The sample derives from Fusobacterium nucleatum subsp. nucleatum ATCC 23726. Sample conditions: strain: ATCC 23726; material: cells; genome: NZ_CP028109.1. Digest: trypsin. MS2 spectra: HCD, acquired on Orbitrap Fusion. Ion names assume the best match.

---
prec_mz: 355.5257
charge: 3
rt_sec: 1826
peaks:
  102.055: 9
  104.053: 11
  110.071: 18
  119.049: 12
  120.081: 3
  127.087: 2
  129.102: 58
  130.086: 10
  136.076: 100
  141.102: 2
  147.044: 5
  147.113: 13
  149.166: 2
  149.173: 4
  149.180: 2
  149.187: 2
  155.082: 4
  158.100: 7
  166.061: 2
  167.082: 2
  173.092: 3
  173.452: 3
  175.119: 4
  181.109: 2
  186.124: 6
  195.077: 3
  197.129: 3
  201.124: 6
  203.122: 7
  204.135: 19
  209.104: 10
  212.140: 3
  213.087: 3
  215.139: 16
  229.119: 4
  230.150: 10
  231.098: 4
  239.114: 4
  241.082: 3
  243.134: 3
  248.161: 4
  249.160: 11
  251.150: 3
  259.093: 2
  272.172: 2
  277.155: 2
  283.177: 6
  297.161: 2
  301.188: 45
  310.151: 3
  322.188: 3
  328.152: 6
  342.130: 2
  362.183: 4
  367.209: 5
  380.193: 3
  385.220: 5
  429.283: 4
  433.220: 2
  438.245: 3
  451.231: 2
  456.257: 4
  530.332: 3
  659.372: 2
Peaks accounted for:
E immonium 102.06
PG-CO internal 127.09
y1-H2O 129.10
y1-NH3 130.09
Y immonium 136.08
y1 147.11
PG internal 155.08
y2-H2O 186.12
y2 204.14
TK-H2O internal 212.14
ET-H2O internal 213.09
LE-CO internal 215.14
TK internal 230.15
ET internal 231.10
EE-H2O internal 241.08
LE internal 243.13
a2 249.16
EE internal 259.09
b2 277.16
y3-H2O 283.18
y3 301.19
y4 429.28
y5 530.33
y6 659.37
Candidate: YLEETKPGK 99%
Modified residues: none | Precursor mass error: +0.3 ppm | Explained intensity: 66% | Protein match: UTP--glucose-1-phosphate uridylyltransferase (galU, D5REW6) | Position in protein: 225-233 | Species: Fusobacterium nucleatum | Order taken from the database: Y1-L2